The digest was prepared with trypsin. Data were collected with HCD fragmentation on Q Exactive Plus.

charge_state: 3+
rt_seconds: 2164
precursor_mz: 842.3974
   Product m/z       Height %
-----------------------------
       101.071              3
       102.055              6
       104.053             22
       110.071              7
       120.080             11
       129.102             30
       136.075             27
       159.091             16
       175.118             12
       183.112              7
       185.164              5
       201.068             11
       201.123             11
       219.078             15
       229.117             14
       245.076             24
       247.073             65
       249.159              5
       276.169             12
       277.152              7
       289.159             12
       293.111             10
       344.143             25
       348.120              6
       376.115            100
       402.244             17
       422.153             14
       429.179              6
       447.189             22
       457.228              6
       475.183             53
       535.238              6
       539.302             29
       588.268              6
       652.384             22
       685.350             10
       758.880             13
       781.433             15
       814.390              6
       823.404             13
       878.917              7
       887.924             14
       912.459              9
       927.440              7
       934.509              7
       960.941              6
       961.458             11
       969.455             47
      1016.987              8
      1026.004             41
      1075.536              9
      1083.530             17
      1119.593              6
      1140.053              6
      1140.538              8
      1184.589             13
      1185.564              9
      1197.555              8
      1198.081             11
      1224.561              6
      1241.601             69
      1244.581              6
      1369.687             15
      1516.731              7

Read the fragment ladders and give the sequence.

In neutral form, the 3+ precursor at m/z 842.3974 has a mass of 2524.170 Da.

y series, C-terminal residue first, counted from water plus a proton (19.018):
y1 175.118: +156.100 = R
y2 289.159: +114.041 = N
y3 402.244: +113.085 = L/I
y4 539.302: +137.058 = H
y5 652.384: +113.082 = L/I
y6 781.433: +129.049 = E
y7 912.459: +131.026 = M
y9 1083.530: +171.071 = a gap that could be G + N
y10 1184.589: +101.059 = T
y11 1241.601: +57.012 = G
y12 1369.687: +128.086 = K
Whole peptide (MH+) minus the last y ion: 1155.49 = a gap that this step does not resolve

b series, reading in from the N-terminus, initial value a proton (1.007):
b2 247.073: +246.066 = a gap that could be D + M
b3 376.115: +129.042 = E
b4 475.183: +99.068 = V
b5 588.268: +113.085 = L/I

The complement of y 1369.687 lies 568.23 from b 588.268: a gap that this step does not resolve

Together the steps give [246.066 Da]EVL[568.23 Da]KGT[171.071 Da]MELHLNR, with each open stretch written as its mass. L is written for L/I.

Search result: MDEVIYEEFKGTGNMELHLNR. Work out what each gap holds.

Gap 246.066 -> MD (246.067)
Gap 568.23 -> YEEF (568.217)
Gap 171.071 -> GN (171.064)
Calculated mass 2524.173 Da; observed 2524.170 Da.

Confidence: 99%
Fragment assignments: y1 175.118, y2 289.159, y3 402.244, y4 539.302, y5 652.384, y6 781.433, y7 912.459, y9 1083.530, y10 1184.589, y11 1241.601, y12 1369.687, y12++ 685.350, y13++ 758.880, y14++ 823.404, y15++ 887.924, y16++ 969.455, y17++ 1026.004, y18++ 1075.536, y19++ 1140.053, y20++ 1197.555, b2 247.073, b3 376.115, b4 475.183, b5 588.268, y11-NH3 1224.561, y14-H2O++ 814.390, y15-H2O++ 878.917, y16-NH3++ 960.941, y17-H2O++ 1016.987, a2 219.078, a3 348.120, a4 447.189, int(EV-CO) 201.123, int(EV) 229.117, int(DE) 245.076, int(IY-CO) 249.159, int(FK) 276.169, int(IY) 277.152, int(YE) 293.111, int(DEV) 344.143, int(YEE) 422.153, int(DEVI) 457.228, int(IYEE) 535.238, immonium E 102.055, immonium M 104.053, immonium H 110.071, immonium F 120.080, immonium Y 136.075